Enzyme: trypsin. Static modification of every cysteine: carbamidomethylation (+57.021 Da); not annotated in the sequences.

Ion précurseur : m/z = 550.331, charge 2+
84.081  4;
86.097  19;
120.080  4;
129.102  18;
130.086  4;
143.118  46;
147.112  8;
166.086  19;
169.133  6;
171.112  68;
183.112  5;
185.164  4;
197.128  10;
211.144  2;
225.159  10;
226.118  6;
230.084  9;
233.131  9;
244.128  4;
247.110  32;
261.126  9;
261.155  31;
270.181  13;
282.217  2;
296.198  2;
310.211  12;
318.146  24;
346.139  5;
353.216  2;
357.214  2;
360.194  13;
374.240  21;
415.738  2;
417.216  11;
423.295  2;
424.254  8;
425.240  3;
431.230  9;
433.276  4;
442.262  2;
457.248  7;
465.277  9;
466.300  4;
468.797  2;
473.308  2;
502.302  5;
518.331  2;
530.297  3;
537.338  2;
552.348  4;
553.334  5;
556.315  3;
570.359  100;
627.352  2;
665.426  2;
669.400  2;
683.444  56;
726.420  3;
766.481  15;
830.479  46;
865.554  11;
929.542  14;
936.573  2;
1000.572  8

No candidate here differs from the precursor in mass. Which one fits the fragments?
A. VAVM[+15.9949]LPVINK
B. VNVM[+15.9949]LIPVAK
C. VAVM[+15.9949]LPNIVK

VAVM[+15.9949]LPVINK, option A. b and y ion matches: 16 for A, 2 for B and 14 for C.

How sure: near certain
What each peak is: 84.08 K-NH3 immonium | 86.10 L/I immonium | 129.10 y1-H2O | 130.09 y1-NH3 | 143.12 a2 | 147.11 y1 | 169.13 int PV-CO | 171.11 b2 | 197.13 int PV | 211.14 int LP | 233.13 int M[+15.9949]L-CO | 244.13 y2-NH3 | 247.11 int VM[+15.9949] | 261.13 int M[+15.9949]L | 261.16 y2 | 270.18 b3 | 310.21 int LPV | 318.15 int AVM[+15.9949] | 353.22 b4-CH4SO | 357.21 y3-NH3 | 360.19 int VM[+15.9949]L | 374.24 y3 | 415.74 y7(2+) | 417.22 b4 | 423.30 int LPVI | 424.25 int PVIN | 431.23 int AVM[+15.9949]L | 433.28 y8-CH4SO(2+) | 457.25 int VM[+15.9949]LP | 465.28 y8(2+) | 466.30 b5-CH4SO | 473.31 y4 | 502.30 a5 | 518.33 prec-CH4SO(2+) | 530.30 b5 | 553.33 y5-NH3 | 570.36 y5 | 627.35 b6 | 683.44 y6 | 726.42 b7 | 766.48 y7-CH4SO | 830.48 y7 | 865.55 y8-CH4SO | 929.54 y8